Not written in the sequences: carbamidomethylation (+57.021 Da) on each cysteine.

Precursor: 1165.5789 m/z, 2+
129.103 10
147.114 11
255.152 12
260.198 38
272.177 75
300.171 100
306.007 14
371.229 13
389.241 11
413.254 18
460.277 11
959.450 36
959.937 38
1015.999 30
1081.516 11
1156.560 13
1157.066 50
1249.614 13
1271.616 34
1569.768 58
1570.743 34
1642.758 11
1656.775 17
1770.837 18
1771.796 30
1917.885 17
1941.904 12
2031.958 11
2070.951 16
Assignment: unidentified
Precursor neutral mass: 2329.143 Da

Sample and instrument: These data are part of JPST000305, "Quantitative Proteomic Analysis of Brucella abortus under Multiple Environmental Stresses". Source organism: Brucella abortus. Experimental condition: strain: 104-M; material: cells. Protease for the digest: trypsin. Which instrument? Q Exactive.